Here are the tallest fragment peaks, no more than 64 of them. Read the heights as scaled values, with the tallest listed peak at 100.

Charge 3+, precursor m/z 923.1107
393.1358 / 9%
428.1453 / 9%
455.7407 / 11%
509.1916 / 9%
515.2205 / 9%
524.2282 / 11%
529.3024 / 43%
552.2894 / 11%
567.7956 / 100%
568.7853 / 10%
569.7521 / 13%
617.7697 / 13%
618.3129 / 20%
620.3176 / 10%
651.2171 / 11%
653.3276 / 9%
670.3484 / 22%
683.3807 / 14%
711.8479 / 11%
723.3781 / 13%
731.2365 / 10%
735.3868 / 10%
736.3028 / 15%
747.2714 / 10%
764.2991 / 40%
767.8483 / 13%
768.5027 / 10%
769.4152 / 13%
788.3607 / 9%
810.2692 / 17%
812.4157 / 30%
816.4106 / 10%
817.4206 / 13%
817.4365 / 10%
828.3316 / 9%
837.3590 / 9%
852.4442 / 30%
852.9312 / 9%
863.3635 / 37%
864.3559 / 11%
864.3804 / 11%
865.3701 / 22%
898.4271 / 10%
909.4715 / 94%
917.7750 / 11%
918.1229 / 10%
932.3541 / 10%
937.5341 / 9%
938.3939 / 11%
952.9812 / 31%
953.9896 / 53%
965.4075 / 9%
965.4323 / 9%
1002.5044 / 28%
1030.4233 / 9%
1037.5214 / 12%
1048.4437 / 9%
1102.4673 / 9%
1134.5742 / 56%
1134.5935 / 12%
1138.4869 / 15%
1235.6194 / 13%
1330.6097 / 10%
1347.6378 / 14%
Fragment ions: 567.7956 = y11(2+) | 909.4715 = y9 | 529.3024 = y5 | 764.2991 = b6 | 863.3635 = b7 | 952.9812 = y18(2+) | 812.4157 = y8 | 1002.5044 = y19(2+) | 618.3129 = y12(2+) | 736.3028 = a6 | 1235.6194 = y12 | 723.3781 = internal PLWTPQ | 1134.5935 = y11 | 1037.5214 = y10 | 651.2171 = b5 | 747.2714 = b6-17 | 816.4106 = y15(2+) | 1048.4437 = b9-17
Proposed peptide: DFC(+57.02)NNLVTTAPLWTPQPPADPGSLR [90%]
PTMs: carbamidomethylation on C3
Calculated monoisotopic mass: 2766.3435 Da
Mass error: -12.0 ppm
Share of listed intensity explained: 46%
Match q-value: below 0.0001
Observed mass: 2766.310 Da

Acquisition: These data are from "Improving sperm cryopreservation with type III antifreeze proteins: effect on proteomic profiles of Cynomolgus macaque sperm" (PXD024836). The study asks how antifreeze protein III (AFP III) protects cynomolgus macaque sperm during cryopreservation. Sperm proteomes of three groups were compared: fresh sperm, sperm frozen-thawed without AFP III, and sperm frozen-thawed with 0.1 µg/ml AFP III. Conditions of this sample: organism: Macaca fascicularis; material: sperm. Cleavage enzyme: trypsin. Recorded on timsTOF Pro.